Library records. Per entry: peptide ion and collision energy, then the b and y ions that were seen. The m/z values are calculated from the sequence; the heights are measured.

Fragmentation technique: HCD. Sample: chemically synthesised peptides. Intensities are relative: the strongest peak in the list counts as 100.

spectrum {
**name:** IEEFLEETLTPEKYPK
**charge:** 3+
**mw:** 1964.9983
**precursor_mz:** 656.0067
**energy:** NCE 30
1) mz:147.113 RelativeIntensity:6 annotation:y1
2) mz:243.134 RelativeIntensity:83 annotation:b2
3) mz:244.166 RelativeIntensity:41 annotation:y2
4) mz:268.166 RelativeIntensity:3 annotation:y4++
5) mz:372.177 RelativeIntensity:22 annotation:b3
6) mz:381.213 RelativeIntensity:11 annotation:y6++
7) mz:407.229 RelativeIntensity:13 annotation:y3
8) mz:431.737 RelativeIntensity:7 annotation:y7++
9) mz:519.245 RelativeIntensity:15 annotation:b4
10) mz:535.324 RelativeIntensity:9 annotation:y4
11) mz:538.803 RelativeIntensity:5 annotation:y9++
12) mz:603.324 RelativeIntensity:8 annotation:y10++
13) mz:632.329 RelativeIntensity:2 annotation:b5
14) mz:664.366 RelativeIntensity:3 annotation:y5
15) mz:667.846 RelativeIntensity:19 annotation:y11++
16) mz:724.388 RelativeIntensity:26 annotation:y12++
17) mz:761.419 RelativeIntensity:62 annotation:y6
18) mz:797.922 RelativeIntensity:28 annotation:y13++
19) mz:861.927 RelativeIntensity:2 annotation:b14++
20) mz:862.443 RelativeIntensity:100 annotation:y14++
21) mz:862.467 RelativeIntensity:100 annotation:y7
22) mz:926.964 RelativeIntensity:45 annotation:y15++
23) mz:975.551 RelativeIntensity:14 annotation:y8
24) mz:991.462 RelativeIntensity:5 annotation:b8
25) mz:1076.599 RelativeIntensity:15 annotation:y9
26) mz:1205.641 RelativeIntensity:15 annotation:y10
27) mz:1334.684 RelativeIntensity:12 annotation:y11
28) mz:1447.768 RelativeIntensity:4 annotation:y12
}

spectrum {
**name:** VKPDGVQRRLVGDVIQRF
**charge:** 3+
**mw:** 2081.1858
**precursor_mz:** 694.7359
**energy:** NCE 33
1) mz:166.086 RelativeIntensity:37 annotation:y1
2) mz:228.171 RelativeIntensity:26 annotation:b2
3) mz:440.250 RelativeIntensity:14 annotation:b4
4) mz:450.246 RelativeIntensity:6 annotation:y3
5) mz:518.804 RelativeIntensity:7 annotation:b9++
6) mz:563.330 RelativeIntensity:11 annotation:y4
7) mz:575.346 RelativeIntensity:9 annotation:b10++
8) mz:601.854 RelativeIntensity:7 annotation:y10++
9) mz:662.398 RelativeIntensity:100 annotation:y5
10) mz:710.905 RelativeIntensity:88 annotation:b13++
11) mz:760.439 RelativeIntensity:10 annotation:b14++
12) mz:816.981 RelativeIntensity:13 annotation:b15++
13) mz:821.979 RelativeIntensity:48 annotation:y14++
14) mz:834.447 RelativeIntensity:10 annotation:y7
15) mz:881.010 RelativeIntensity:12 annotation:b16++
16) mz:928.018 RelativeIntensity:61 annotation:y16++
17) mz:933.515 RelativeIntensity:9 annotation:y8
18) mz:1046.599 RelativeIntensity:10 annotation:y9
}

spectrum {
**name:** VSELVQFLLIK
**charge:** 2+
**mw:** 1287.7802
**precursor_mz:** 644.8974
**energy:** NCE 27
1) mz:147.113 RelativeIntensity:22 annotation:y1
2) mz:187.108 RelativeIntensity:32 annotation:b2
3) mz:260.197 RelativeIntensity:17 annotation:y2
4) mz:316.150 RelativeIntensity:34 annotation:b3
5) mz:373.281 RelativeIntensity:23 annotation:y3
6) mz:429.234 RelativeIntensity:45 annotation:b4
7) mz:430.784 RelativeIntensity:3 annotation:y7++
8) mz:486.365 RelativeIntensity:13 annotation:y4
9) mz:487.326 RelativeIntensity:4 annotation:y8++
10) mz:528.303 RelativeIntensity:10 annotation:b5
11) mz:551.847 RelativeIntensity:3 annotation:y9++
12) mz:595.363 RelativeIntensity:4 annotation:y10++
13) mz:633.433 RelativeIntensity:28 annotation:y5
14) mz:656.361 RelativeIntensity:2 annotation:b6
15) mz:761.492 RelativeIntensity:84 annotation:y6
16) mz:803.430 RelativeIntensity:4 annotation:b7
17) mz:860.560 RelativeIntensity:100 annotation:y7
18) mz:916.514 RelativeIntensity:6 annotation:b8
19) mz:973.644 RelativeIntensity:56 annotation:y8
20) mz:1029.598 RelativeIntensity:6 annotation:b9
21) mz:1102.687 RelativeIntensity:49 annotation:y9
22) mz:1142.682 RelativeIntensity:3 annotation:b10
23) mz:1189.719 RelativeIntensity:45 annotation:y10
}

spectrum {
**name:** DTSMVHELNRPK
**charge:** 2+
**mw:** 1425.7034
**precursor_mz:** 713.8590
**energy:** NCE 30
1) mz:147.113 RelativeIntensity:1 annotation:y1
2) mz:217.082 RelativeIntensity:5 annotation:b2
3) mz:244.166 RelativeIntensity:12 annotation:y2
4) mz:304.114 RelativeIntensity:21 annotation:b3
5) mz:400.267 RelativeIntensity:5 annotation:y3
6) mz:435.154 RelativeIntensity:19 annotation:b4
7) mz:447.251 RelativeIntensity:40 annotation:y7++
8) mz:496.785 RelativeIntensity:19 annotation:y8++
9) mz:514.310 RelativeIntensity:12 annotation:y4
10) mz:534.223 RelativeIntensity:8 annotation:b5
11) mz:562.306 RelativeIntensity:10 annotation:y9++
12) mz:592.280 RelativeIntensity:17 annotation:b10++
13) mz:605.822 RelativeIntensity:22 annotation:y10++
14) mz:627.394 RelativeIntensity:28 annotation:y5
15) mz:640.806 RelativeIntensity:4 annotation:b11++
16) mz:656.346 RelativeIntensity:42 annotation:y11++
17) mz:671.282 RelativeIntensity:14 annotation:b6
18) mz:756.436 RelativeIntensity:44 annotation:y6
19) mz:800.324 RelativeIntensity:15 annotation:b7
20) mz:893.495 RelativeIntensity:100 annotation:y7
21) mz:913.408 RelativeIntensity:6 annotation:b8
22) mz:992.564 RelativeIntensity:25 annotation:y8
23) mz:1027.451 RelativeIntensity:3 annotation:b9
24) mz:1123.604 RelativeIntensity:6 annotation:y9
25) mz:1183.552 RelativeIntensity:8 annotation:b10
26) mz:1210.636 RelativeIntensity:6 annotation:y10
}